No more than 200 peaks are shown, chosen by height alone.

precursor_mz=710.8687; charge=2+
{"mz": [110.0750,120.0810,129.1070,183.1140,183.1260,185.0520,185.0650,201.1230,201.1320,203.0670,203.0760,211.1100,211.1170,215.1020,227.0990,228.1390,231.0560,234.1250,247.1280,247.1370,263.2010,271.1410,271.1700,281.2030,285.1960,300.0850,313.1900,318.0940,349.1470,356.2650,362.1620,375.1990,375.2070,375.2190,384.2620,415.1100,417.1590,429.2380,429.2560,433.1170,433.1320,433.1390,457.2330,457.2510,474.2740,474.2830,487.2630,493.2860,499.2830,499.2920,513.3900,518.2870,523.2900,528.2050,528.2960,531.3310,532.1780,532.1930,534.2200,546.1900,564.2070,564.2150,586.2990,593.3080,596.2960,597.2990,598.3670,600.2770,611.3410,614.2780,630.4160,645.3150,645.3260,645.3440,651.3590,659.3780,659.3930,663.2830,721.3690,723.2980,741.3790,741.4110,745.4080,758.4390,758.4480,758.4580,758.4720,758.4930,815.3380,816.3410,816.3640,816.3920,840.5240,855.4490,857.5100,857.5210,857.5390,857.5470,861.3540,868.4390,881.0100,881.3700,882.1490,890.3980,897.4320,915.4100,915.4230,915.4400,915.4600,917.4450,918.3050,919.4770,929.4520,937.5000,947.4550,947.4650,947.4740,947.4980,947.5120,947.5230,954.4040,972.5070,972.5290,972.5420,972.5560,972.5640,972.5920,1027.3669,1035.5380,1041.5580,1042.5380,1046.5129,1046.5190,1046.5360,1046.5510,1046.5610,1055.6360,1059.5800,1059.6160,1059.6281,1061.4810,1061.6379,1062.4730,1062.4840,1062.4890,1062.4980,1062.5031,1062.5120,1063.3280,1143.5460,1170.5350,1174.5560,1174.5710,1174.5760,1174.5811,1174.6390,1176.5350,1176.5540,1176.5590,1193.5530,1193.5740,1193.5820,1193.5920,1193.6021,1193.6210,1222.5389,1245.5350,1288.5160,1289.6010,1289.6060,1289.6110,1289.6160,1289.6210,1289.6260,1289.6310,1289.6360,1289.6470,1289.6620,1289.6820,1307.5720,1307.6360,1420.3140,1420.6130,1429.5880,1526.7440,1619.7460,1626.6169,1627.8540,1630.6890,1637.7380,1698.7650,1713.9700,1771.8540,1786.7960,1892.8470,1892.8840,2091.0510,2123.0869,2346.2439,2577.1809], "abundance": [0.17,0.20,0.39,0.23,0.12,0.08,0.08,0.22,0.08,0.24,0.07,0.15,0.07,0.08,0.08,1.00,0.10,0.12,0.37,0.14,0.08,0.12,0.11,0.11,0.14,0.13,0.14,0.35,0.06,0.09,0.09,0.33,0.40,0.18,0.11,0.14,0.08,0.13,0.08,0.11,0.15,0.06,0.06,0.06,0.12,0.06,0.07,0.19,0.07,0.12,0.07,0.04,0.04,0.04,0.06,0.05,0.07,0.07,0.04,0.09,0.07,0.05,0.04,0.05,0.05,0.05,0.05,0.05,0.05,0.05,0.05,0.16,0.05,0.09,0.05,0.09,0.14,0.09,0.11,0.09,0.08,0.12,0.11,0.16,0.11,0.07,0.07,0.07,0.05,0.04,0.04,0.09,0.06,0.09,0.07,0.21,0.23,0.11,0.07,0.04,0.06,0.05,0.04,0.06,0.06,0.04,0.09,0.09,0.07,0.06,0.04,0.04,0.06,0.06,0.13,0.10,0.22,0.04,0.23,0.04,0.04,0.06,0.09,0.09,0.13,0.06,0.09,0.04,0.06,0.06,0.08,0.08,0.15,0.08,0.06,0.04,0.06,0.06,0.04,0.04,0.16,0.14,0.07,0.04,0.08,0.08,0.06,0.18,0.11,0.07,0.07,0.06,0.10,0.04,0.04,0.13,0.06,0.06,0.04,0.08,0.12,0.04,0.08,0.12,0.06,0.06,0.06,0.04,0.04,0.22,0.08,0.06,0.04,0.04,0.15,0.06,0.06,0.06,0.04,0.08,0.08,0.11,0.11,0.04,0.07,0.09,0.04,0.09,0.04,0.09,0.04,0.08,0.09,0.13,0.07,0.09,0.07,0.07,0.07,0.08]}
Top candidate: LNFVKGVVDSDDL 99%
Modifications: none
Matched intensity: 16%
Bonds covered: 11 of 12
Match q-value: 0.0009
Measured neutral mass: 1419.723 Da
Residues whose order the peaks leave open: K5-G6
Peak identities:
120.0810  immonium F
211.1100  b2-NH3
247.1280  y2
362.1620  y3
375.1990  b3
429.2560  b8++
457.2510  b4-NH3
474.2740  b4
564.2150  y5
645.3150  b12++
659.3930  b6
663.2830  y6
758.4480  b7
857.5210  b8
929.4520  y9-H2O
947.4650  y9
972.5560  b9
1041.5580  b10-H2O
1042.5380  b10-NH3
1046.5360  y10
1059.5800  b10
1176.5590  y11-NH3
1193.6021  y11
1289.6310  b12
1307.6360  y12

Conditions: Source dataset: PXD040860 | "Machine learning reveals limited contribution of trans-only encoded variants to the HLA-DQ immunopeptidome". Biological source: Homo sapiens. Sample conditions: run type: fraction series; strain: IHW09084; material: HLA-homozygous B lymphoblastoid cells; medium: RPMI with 15% fetal bovine serum and sodium pyruvate; extract: HLA-DQ-bound peptides (SPVL3 antibody affinity eluate); fraction: RP-HPLC fraction 23. Prep note: protease digestion skipped. The instrument used was TripleTOF 5600.